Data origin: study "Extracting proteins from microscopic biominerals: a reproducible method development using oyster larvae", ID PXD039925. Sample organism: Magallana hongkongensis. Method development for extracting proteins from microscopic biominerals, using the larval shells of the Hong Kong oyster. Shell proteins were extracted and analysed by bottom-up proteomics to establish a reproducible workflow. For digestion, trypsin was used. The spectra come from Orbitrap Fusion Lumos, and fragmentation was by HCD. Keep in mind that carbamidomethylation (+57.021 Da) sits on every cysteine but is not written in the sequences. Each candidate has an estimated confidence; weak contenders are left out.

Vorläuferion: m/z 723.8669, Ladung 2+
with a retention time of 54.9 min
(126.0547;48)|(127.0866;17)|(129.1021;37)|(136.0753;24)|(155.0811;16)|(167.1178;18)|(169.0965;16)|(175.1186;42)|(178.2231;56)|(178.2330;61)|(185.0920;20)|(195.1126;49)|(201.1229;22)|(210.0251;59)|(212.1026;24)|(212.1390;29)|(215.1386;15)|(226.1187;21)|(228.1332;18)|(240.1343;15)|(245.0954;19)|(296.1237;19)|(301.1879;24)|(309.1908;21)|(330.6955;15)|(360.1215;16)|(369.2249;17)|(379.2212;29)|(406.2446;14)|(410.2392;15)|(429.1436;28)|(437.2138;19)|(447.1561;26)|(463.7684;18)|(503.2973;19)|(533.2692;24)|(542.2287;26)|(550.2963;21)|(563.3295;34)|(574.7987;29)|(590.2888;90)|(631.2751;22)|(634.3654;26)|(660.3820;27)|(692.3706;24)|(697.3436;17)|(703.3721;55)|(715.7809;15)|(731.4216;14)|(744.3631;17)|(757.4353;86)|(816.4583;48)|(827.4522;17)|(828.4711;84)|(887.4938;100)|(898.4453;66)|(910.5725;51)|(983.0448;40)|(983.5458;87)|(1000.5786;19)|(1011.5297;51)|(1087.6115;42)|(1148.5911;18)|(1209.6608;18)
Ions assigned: [(129.1021, "y1-H2O"), (185.0920, "a2"), (228.1332, "internal LGG"), (296.1237, "b3-CH4SO"), (360.1215, "b3"), (429.1436, "b4-H2O"), (447.1561, "b4"), (533.2692, "y6"), (542.2287, "b5-H2O"), (590.2888, "y7"), (631.2751, "b6"), (703.3721, "y8"), (744.3631, "b7"), (816.4583, "y9"), (887.4938, "y10"), (983.5458, "y11-NH3"), (1000.5786, "y11"), (1087.6115, "y12")]
Candidate: DPM(+15.99)SLALLGGAGNSK
Chance of being right: 0.99
Elemental formula: C60H103N17O22S
Monoisotopic mass: 1445.7184 Da
Mass error: +0.6 ppm
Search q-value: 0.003
Neutral mass: 1445.719 Da
Peptide ends: one end was not made by the enzyme
Order not shown by the fragments: D1-M3, G10-K15